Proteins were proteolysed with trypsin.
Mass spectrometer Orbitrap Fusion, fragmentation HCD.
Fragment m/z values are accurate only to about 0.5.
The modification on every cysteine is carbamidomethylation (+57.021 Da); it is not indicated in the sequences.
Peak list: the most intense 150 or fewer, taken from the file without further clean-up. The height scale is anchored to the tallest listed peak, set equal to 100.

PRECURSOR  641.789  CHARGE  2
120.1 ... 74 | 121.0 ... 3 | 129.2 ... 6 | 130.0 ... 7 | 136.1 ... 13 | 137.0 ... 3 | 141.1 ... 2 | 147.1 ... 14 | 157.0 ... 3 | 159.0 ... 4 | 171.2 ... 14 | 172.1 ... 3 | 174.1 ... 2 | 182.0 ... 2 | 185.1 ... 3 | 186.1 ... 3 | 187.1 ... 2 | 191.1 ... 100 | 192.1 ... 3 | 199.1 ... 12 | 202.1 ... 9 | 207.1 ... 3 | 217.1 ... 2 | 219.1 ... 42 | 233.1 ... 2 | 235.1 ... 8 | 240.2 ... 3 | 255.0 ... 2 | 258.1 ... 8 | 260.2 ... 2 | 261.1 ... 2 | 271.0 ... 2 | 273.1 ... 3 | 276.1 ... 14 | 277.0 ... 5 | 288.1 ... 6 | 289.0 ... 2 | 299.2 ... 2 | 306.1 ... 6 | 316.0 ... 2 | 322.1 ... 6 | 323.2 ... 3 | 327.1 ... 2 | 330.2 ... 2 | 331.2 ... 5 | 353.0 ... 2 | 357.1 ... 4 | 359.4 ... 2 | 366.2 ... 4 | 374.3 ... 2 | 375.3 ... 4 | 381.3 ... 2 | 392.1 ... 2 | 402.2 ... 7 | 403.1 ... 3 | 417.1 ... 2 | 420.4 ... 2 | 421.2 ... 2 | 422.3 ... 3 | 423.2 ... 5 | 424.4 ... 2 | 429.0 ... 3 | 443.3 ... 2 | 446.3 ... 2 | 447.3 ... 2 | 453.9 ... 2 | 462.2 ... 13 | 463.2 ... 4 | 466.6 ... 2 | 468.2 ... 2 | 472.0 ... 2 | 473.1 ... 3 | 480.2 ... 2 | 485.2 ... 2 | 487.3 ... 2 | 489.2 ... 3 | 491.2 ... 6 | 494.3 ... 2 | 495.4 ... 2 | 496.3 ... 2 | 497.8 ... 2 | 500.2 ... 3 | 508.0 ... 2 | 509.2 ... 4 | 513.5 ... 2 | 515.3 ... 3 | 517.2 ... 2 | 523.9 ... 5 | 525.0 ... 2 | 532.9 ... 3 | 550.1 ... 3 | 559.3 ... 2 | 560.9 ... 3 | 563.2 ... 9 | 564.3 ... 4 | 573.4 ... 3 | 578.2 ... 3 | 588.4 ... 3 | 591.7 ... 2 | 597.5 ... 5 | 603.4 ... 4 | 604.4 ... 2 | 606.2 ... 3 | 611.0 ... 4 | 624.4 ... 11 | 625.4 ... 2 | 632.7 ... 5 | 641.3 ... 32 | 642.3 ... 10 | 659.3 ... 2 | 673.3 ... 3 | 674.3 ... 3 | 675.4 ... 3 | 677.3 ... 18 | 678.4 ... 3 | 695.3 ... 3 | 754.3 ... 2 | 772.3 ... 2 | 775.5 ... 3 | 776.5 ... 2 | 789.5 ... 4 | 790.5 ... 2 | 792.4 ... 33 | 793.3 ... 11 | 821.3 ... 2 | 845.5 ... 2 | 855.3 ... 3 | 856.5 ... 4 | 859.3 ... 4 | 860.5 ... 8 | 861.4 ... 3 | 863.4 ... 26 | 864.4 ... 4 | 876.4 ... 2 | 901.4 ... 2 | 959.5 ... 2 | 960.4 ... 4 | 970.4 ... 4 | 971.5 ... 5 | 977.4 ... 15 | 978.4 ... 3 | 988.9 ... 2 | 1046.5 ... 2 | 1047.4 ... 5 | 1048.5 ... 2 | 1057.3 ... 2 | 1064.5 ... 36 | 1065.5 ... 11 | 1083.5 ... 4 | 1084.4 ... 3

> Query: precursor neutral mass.
Neutral mass: 1281.563 Da; formula: (m/z − 1.00728) × 2.

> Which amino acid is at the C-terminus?
K (lysine).

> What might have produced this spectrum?
AFSNADNTWEK [high, 99%]

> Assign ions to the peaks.
120.1: imm(F)
147.1: y1
159.0: imm(W)
191.1: a2
202.1: b2-NH3
219.1: b2
258.1: y2-H2O
276.1: y2
288.1: b3-H2O
306.1: b3
402.2: b4-H2O
462.2: y3
491.2: b5
563.2: y4
564.3: y4 iso1
606.2: b6
677.3: y5
678.4: y5 iso1
792.4: y6
793.3: y6 iso1
821.3: b8
863.4: y7
864.4: y7 iso1
960.4: y8-NH3
977.4: y8
978.4: y8 iso1
1046.5: y9-H2O
1047.4: y9-NH3
1048.5: y9-NH3 iso1
1064.5: y9
1065.5: y9 iso1

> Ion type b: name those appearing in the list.
b2, b3, b5, b6 and b8.

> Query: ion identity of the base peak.
m/z 191.1 is due to a2, that is, the first 2 residues (AF), charge 1+, minus CO.

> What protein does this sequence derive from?
Neutral zinc metallopeptidase (N4G62_07680, A0ABU5LQB0, Sphingomonas sanguinis), residues 102 to 112 (shared; other genes: 4).

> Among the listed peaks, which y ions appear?
y1, y2, y3, y4, y5, y6, y7, y8 and y9.